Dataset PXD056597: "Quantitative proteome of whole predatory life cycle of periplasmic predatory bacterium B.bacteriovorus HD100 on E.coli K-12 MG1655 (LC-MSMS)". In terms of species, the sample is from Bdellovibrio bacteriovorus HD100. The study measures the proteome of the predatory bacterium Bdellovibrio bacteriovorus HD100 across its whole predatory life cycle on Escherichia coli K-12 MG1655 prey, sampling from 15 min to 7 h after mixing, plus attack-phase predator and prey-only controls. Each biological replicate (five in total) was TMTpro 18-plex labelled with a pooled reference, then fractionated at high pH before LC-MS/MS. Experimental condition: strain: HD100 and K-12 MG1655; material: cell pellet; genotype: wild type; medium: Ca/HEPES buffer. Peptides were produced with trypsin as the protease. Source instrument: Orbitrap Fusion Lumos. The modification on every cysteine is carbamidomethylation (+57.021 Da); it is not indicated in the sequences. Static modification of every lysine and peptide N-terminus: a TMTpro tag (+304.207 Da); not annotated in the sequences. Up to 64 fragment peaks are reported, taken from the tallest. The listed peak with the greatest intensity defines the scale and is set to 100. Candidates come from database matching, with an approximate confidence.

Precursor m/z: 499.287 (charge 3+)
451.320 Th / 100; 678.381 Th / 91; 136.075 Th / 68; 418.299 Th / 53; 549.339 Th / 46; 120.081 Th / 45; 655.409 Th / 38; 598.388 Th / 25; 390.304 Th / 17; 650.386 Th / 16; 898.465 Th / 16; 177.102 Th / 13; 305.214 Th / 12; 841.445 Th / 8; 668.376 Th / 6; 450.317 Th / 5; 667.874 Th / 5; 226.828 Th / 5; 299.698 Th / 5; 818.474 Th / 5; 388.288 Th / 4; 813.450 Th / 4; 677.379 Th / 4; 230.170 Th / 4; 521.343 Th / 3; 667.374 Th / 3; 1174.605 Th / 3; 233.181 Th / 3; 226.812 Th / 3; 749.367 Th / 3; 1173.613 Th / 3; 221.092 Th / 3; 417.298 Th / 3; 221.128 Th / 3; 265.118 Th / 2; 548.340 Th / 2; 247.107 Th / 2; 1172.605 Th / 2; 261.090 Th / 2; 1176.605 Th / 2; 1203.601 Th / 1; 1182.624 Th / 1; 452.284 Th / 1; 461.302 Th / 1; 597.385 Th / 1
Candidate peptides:
- IMEYGFK (99%)
Mods: only the fixed ones
Bonds covered: 6 of 6
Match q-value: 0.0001
Species: Bdellovibrio bacteriovorus
Matched peaks: [(120.08, "imm. F"), (136.08, "imm. Y"), (221.09, "int. YG"), (261.09, "int. ME"), (299.70, "y(2) 2+"), (305.21, "intact tag"), (390.30, "a(1)"), (418.30, "b(1)"), (451.32, "y(1)"), (521.34, "a(2)"), (549.34, "b(2)"), (598.39, "y(2)"), (650.39, "a(3)"), (655.41, "y(3)"), (678.38, "b(3)"), (813.45, "a(4)"), (818.47, "y(4)"), (841.45, "b(4)"), (898.47, "b(5)")]